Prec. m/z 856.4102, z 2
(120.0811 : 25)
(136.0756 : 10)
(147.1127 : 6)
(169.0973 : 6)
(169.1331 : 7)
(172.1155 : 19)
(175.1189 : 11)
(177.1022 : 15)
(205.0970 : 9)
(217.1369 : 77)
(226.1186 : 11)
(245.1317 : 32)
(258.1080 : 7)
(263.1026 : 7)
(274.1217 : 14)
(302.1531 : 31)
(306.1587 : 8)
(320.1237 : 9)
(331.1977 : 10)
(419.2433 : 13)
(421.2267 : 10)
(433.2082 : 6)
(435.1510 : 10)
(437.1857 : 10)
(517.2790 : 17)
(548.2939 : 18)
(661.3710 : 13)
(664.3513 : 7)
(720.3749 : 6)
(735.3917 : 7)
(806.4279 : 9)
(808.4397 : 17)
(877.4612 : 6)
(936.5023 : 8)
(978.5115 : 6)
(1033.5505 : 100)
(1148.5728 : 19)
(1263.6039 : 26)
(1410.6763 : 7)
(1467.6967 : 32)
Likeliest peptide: MLGFDDPQFIELMR [high]
Theoretical neutral mass: 1710.8109 Da; Error: -3.0 ppm; Protein's organism: Psylliodes chrysocephalus; Measured neutral mass: 1710.806 Da; Peptide ends: one end was not made by the enzyme
Fragment annotation:
120.0811  imm(F)
175.1189  y1
177.1022  internal GF-28
205.0970  internal GF
217.1369  a2
226.1186  internal PQ
245.1317  b2
263.1026  internal FD
302.1531  b3
306.1587  y2
320.1237  internal GFD
419.2433  y3
433.2082  internal LGFD
435.1510  internal GFDD
517.2790  y8(2+)
661.3710  y5
808.4397  y6
936.5023  y7
1033.5505  y8
1148.5728  y9
1263.6039  y10
1410.6763  y11
1467.6967  y12

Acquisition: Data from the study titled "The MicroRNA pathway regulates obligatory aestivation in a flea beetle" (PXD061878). The sample was taken from Psylliodes chrysocephalus. The sample: material: whole body, adult females (pool of 4). Peptides were generated by digestion with trypsin. Fragmentation by HCD; spectra measured on Q Exactive.